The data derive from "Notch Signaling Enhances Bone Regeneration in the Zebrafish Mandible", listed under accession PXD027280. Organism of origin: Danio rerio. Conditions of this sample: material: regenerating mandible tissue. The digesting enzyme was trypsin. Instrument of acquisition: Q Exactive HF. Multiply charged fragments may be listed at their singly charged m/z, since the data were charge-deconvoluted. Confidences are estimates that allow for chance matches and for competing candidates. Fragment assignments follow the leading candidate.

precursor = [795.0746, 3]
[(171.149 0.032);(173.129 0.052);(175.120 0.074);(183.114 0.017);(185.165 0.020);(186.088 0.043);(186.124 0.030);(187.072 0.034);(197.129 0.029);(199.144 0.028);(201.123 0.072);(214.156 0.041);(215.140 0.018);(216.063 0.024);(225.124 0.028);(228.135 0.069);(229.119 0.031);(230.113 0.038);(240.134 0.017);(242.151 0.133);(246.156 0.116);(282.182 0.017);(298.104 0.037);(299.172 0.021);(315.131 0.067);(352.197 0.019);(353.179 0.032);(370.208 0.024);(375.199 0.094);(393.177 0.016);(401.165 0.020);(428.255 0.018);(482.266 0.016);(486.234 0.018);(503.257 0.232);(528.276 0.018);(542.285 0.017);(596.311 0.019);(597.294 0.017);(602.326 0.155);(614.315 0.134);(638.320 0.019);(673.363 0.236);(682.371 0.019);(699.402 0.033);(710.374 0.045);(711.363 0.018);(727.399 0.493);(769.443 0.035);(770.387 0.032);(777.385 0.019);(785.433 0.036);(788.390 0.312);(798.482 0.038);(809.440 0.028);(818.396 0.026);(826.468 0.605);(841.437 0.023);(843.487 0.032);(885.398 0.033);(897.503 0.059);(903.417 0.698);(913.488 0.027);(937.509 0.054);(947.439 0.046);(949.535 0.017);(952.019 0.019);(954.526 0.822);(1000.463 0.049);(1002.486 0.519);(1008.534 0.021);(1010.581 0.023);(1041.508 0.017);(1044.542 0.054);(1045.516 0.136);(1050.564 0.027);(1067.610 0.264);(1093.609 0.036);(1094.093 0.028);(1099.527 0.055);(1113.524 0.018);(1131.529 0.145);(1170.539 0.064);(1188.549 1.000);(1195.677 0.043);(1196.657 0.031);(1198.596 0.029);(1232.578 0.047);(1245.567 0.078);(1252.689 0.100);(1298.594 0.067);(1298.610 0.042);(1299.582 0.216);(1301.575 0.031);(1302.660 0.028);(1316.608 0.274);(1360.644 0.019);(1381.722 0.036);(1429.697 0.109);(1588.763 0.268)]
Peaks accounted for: 175.12 is y1 +R, 246.16 is y2 +A, 375.20 is y3 +E, 503.26 is y4 +Q, 602.33 is y5 +V, 673.36 is y6 +A, 788.39 is y7 +D, 903.42 is y8 +D, 1002.49 is y9 +V, 1131.53 is y10 +E, 1188.55 is y11 +G, 1316.61 is y12 +Q, 1429.70 is y13 +I, 428.26 is b3 +K[+57.0215]LE, 614.32 is b5 +AD, 727.40 is b6 +L, 826.47 is b7 +V, 954.53 is b8 +Q, 1067.61 is b9 +I, 1195.68 is b10 +Q, 1252.69 is b11 +G, 1381.72 is b12 +E, 486.23 is y4-NH3, 770.39 is y7-H2O, 1113.52 is y10-H2O, 1170.54 is y11-H2O, 1298.59 is y12-H2O, 1299.58 is y12-NH3, 282.18 is b2-NH3, 482.27 is b4-NH3, 597.29 is b5-NH3, 710.37 is b6-NH3, 809.44 is b7-NH3, 682.37 is b12-H2O++, 699.40 is a6, 186.09 is QG internal, 187.07 is AD internal, 201.12 is DL-CO internal, 214.16 is QI-CO internal, 228.14 is VQ internal, 229.12 is DL internal, 242.15 is QI internal, 299.17 is IQG internal, 315.13 is QGE internal, 370.21 is QIQ internal, 401.17 is GEVD internal
Best candidate: K[+57.0215]LEADLVQIQGEVDDAVQEAR, probability 0.50; [+57.0215]-KLEADLVQIQGEVDDAVQEAR, probability 0.40